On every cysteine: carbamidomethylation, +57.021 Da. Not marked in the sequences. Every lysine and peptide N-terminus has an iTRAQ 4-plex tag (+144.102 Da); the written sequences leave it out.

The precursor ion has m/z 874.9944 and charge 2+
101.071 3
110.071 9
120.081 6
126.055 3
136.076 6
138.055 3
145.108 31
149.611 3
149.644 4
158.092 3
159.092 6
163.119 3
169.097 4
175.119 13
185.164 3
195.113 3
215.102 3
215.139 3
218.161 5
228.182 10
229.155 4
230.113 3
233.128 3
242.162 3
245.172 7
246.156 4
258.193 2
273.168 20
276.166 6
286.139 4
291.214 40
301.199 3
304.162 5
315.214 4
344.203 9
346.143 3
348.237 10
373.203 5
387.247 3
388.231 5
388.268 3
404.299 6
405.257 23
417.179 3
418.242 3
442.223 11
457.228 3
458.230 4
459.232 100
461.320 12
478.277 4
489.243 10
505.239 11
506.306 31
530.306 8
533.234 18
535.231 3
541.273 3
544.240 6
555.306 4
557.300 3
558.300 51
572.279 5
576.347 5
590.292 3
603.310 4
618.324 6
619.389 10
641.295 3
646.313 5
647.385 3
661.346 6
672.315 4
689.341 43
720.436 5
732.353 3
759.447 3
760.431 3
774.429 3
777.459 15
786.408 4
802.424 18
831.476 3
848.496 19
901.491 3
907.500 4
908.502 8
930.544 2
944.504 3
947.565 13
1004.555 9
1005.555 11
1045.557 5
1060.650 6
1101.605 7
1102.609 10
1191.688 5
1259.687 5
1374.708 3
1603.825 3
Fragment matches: immonium Q at 101.071; cleaved tag at 145.108; int(DV) at 215.102; int(TL) at 215.139; int(AGT) at 230.113; a1 at 245.172; b1 at 273.168; int(ADV) at 286.139; y1 at 291.214; b2 at 344.203; int(DVM) at 346.143; y2-H2O at 387.247; y2-NH3 at 388.231; y2 at 405.257; int(ADVM) at 417.179; b3 at 459.232; y3 at 506.306; a4 at 530.306; b4-NH3 at 541.273; b4 at 558.300; y4 at 619.389; a5 at 661.346; b5-NH3 at 672.315; b5 at 689.341; y5 at 720.436; y6-H2O at 759.447; y6-NH3 at 760.431; a6 at 774.429; y6 at 777.459; b6 at 802.424; y7-NH3 at 831.476; y7 at 848.496; b7 at 901.491; y8-NH3 at 930.544; y8 at 947.565; y9 at 1060.650; y10 at 1191.688
Top candidate: QADVMIVAGTLTNK
Probability correct: 0.99
Elemental formula: C70[13C]6H133N19[15N]2O23S | Precursor mass error: -0.2 ppm | Cleavages seen: 13 of 13 | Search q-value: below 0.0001 | Protein's organism: Mus musculus | Residues whose order the peaks leave open: none

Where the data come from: The sample material stems from Mus musculus. Sample conditions: material: sperm; itraq mix: Cmtm4 knockout and wild type. Enzymatic digestion was performed using trypsin. The spectra were recorded on Q Exactive.